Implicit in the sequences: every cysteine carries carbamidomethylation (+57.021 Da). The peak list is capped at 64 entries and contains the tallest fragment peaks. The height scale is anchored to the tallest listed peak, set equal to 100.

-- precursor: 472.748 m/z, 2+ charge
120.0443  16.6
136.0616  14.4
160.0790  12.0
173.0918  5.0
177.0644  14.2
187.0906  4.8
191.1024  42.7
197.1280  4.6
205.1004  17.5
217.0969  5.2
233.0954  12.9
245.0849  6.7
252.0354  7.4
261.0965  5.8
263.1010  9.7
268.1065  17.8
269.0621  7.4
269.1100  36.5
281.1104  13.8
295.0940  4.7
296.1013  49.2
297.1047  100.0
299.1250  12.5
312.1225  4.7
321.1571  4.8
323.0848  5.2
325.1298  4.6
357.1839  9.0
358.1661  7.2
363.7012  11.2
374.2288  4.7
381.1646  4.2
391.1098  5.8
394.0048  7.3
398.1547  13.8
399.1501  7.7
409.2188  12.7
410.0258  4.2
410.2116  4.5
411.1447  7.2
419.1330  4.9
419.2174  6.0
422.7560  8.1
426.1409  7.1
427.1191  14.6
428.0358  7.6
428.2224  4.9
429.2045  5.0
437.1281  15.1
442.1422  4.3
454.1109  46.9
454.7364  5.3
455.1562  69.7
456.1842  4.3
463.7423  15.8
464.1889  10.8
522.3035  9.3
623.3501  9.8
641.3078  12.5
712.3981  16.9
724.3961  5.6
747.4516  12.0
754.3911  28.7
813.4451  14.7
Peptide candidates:
#1 MTTVHAITA - 0.99
Chemical formula: C40H69N11O13S | Explained intensity: 22% | Bonds covered: 5 of 8 | Protein: Glyceraldehyde-3-phosphate dehydrogenase (GAPDH, P04406) | Protein positions: 175-183
Fragment matches: 173.0918 y2-H2O; 191.1024 y2; 205.1004 a2; 233.0954 b2; 321.1571 b6++; 409.2188 internal TVHA; 419.2174 b8-H2O++; 428.2224 b8++; 463.7423 p-H2O++; 641.3078 b6; 712.3981 y7; 754.3911 b7; 813.4451 y8

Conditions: Species of origin: Homo sapiens. Recorded for this sample: strain: A375; material: melanoma cells; genotype: wild type; extract: MHC class I immunopeptides (mild acid elution); method: Orbitrap Astral, data dependent acquisition. The workflow contained no protease digestion step. Fragmented using HCD.